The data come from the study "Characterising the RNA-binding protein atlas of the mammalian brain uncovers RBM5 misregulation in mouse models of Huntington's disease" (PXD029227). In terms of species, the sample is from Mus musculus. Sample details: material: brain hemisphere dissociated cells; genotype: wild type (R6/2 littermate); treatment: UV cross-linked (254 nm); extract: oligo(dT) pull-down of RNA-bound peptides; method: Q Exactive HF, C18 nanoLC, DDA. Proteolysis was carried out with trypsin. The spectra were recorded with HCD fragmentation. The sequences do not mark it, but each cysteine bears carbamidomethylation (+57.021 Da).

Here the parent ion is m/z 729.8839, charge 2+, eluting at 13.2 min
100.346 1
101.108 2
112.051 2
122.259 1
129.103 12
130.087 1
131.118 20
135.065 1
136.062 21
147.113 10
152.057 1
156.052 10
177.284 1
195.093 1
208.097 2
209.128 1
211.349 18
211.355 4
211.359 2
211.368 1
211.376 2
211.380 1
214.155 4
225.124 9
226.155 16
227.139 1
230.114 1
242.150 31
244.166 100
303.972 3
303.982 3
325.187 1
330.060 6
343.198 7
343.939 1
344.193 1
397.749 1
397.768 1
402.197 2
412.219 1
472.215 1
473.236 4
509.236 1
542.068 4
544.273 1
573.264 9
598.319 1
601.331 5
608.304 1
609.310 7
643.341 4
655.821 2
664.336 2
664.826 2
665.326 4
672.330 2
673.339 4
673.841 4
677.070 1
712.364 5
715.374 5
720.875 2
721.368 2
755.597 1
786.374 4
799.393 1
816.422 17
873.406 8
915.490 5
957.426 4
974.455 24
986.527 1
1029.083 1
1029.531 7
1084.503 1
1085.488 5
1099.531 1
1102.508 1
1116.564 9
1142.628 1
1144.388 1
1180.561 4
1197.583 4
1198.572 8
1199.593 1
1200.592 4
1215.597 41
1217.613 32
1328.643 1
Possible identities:
1) IQTSNVTNKNDPK: 99%
Modified residues: none; Monoisotopic mass: 1457.7474 Da; Error: +4.0 ppm; Bonds covered: 11 of 12; Source protein: RNA-binding protein Raly (Raly, Q64012); Location: 5-17; Protein's organism: Mus musculus; Precursor neutral mass: 1457.753 Da
Peak annotations:
m/z 147.113: y1
m/z 244.166: y2
m/z 473.236: y4
m/z 601.331: y5
m/z 715.374: y6
m/z 816.422: y7
m/z 915.490: y8
m/z 1029.531: y9
m/z 1116.564: y10
m/z 1217.613: y11
m/z 609.310: y11²⁺
m/z 673.339: y12²⁺
m/z 242.150: b2
m/z 343.198: b3
m/z 544.273: b5
m/z 643.341: b6
m/z 986.527: b9
m/z 1215.597: b11
m/z 608.304: b11²⁺
m/z 129.103: y1-H2O
m/z 130.087: y1-NH3
m/z 226.155: y2-H2O
m/z 227.139: y2-NH3
m/z 799.393: y7-NH3
m/z 1099.531: y10-NH3
m/z 1199.593: y11-H2O
m/z 1200.592: y11-NH3
m/z 1328.643: y12-NH3
m/z 664.336: y12-H2O²⁺
m/z 664.826: y12-NH3²⁺
m/z 225.124: b2-NH3
m/z 325.187: b3-H2O
m/z 412.219: b4-H2O
m/z 1197.583: b11-H2O
m/z 1198.572: b11-NH3
m/z 214.155: a2
m/z 720.875: precursor-H2O²⁺
m/z 721.368: precursor-NH3²⁺
m/z 230.114: int. QT
m/z 344.193: int. TNK
m/z 402.197: int. TSNV
m/z 472.215: int. NKND
m/z 101.108: Imm-K
m/z 673.841: y12²⁺+i